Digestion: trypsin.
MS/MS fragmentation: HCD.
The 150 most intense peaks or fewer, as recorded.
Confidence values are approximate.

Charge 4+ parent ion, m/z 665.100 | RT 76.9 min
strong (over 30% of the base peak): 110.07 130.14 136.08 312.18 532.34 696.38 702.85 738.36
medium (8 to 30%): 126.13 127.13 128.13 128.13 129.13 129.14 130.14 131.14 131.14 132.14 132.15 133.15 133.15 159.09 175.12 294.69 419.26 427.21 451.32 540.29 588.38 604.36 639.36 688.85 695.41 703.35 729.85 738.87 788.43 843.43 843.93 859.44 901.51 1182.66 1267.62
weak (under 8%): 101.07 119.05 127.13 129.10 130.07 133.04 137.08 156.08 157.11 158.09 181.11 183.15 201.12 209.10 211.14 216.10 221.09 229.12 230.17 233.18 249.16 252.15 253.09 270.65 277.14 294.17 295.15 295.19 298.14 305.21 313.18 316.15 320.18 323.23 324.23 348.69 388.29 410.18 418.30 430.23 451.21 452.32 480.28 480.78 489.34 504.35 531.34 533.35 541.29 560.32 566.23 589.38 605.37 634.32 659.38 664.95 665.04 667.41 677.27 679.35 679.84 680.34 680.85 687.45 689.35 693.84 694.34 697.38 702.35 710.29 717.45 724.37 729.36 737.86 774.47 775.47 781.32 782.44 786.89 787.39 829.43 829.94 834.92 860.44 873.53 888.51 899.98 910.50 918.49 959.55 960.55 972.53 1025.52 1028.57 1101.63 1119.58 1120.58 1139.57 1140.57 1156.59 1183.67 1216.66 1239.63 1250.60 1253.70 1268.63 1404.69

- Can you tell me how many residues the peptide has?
  Peptide length = 20 residues.

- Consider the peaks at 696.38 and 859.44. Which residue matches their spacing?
  Gap: 163.06 | Match: tyrosine (Y) | Residue mass: 163.06

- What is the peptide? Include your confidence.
  (+304.21)-NLYSQDNQHAPLLYGVLDHR
Conf.: almost certain

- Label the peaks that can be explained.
  m/z 175.12: y1+
m/z 312.18: y2+
m/z 427.21: y3+
m/z 540.29: y4+
m/z 270.65: y4++
m/z 639.36: y5+
m/z 320.18: y5++
m/z 696.38: y6+
m/z 348.69: y6++
m/z 859.44: y7+
m/z 430.23: y7++
m/z 972.53: y8+
m/z 1182.66: y10+
m/z 1253.70: y11+
m/z 419.26: b1+
m/z 532.34: b2+
m/z 695.41: b3+
m/z 782.44: b4+
m/z 910.50: b5+
m/z 1025.52: b6+
m/z 1139.57: b7+
m/z 1267.62: b8+
m/z 1404.69: b9+
m/z 702.85: b9++
m/z 738.36: b10++
m/z 786.89: b11++
m/z 843.43: b12++
m/z 899.98: b13++
m/z 157.11: y1-H2O+
m/z 158.09: y1-NH3+
m/z 294.17: y2-H2O+
m/z 295.15: y2-NH3+
m/z 410.18: y3-NH3+
m/z 679.35: y6-NH3+
m/z 1250.60: b8-NH3+
m/z 693.84: b9-H2O++
m/z 694.34: b9-NH3++
m/z 729.36: b10-H2O++
m/z 729.85: b10-NH3++
m/z 834.92: b12-NH3++
m/z 504.35: a2+
m/z 667.41: a3+
m/z 1239.63: a8+
m/z 181.11: int. HA-CO
m/z 183.15: int. PL-CO
m/z 201.12: int. LD-CO
m/z 209.10: int. HA
m/z 211.14: int. PL
m/z 216.10: int. SQ
m/z 221.09: int. YG
m/z 229.12: int. LD
m/z 253.09: int. DH
m/z 324.23: int. PLL
m/z 451.21: int. NQHA
m/z 101.07: Imm-Q
m/z 110.07: Imm-H
m/z 136.08: Imm-Y
m/z 305.21: cleaved tag
m/z 126.13: reporter
m/z 127.13: reporter
m/z 127.13: reporter
m/z 128.13: reporter
m/z 128.13: reporter
m/z 129.13: reporter
m/z 129.14: reporter
m/z 130.14: reporter
m/z 130.14: reporter
m/z 131.14: reporter
m/z 131.14: reporter
m/z 132.14: reporter
m/z 132.15: reporter
m/z 133.15: reporter
m/z 133.15: reporter
m/z 137.08: Imm-Y iso1
m/z 313.18: y2+ iso1
m/z 533.35: b2+ iso1
m/z 541.29: y4+ iso1
m/z 697.38: y6+ iso1
m/z 703.35: b9++ iso1
m/z 738.87: b10++ iso1
m/z 787.39: b11++ iso1
m/z 843.93: b12++ iso1
m/z 860.44: y7+ iso1
m/z 1140.57: b7+ iso1
m/z 1183.67: y10+ iso1
m/z 1268.63: b8+ iso1

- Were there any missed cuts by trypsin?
  No missed cleavages.

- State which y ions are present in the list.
  y1, y2, y3, y4, y5, y6, y7, y8, y10 and y11.